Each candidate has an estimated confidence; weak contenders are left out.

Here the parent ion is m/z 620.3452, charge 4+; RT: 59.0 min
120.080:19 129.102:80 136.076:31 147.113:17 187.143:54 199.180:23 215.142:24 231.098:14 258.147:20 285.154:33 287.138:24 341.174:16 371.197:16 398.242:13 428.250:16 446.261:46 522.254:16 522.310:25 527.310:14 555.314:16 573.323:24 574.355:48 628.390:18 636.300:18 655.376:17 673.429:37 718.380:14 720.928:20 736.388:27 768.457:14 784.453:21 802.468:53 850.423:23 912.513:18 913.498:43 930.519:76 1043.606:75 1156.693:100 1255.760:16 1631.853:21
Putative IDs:
1. TLKTEYNSTNAVLLQEVKGLEK [99%]
Molecular formula: C109H184N28O37
Precursor mass error: +5.6 ppm
Matched intensity: 85%
Cleavages seen: 14 of 21
Precursor neutral mass: 2477.352 Da
Stretches of unproven order: T1-L2, K3-E5, S8-T9, N10-A11, G19-E21
Assignments:
147.113,y1
446.261,y4
574.355,y5
673.429,y6
802.468,y7
930.519,y8
1043.606,y9
522.310,y9^2
1156.693,y10
1255.760,y11
628.390,y11^2
720.928,y13^2
215.142,b2
573.323,b5
736.388,b6
850.423,b7
718.380,b13^2
129.102,y1-H2O
258.147,y2-H2O
428.250,y4-H2O
784.453,y7-H2O
912.513,y8-H2O
913.498,y8-NH3
555.314,b5-H2O
187.143,a2
231.098,internal TE
285.154,internal NAV
398.242,internal NAVL
522.254,internal KTEY
136.076,imm(Y)

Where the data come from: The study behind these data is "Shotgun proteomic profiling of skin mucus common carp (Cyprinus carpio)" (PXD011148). Sample species: Cyprinus carpio. Enzymatic digestion was performed using trypsin. Acquisition was done on TripleTOF 5600.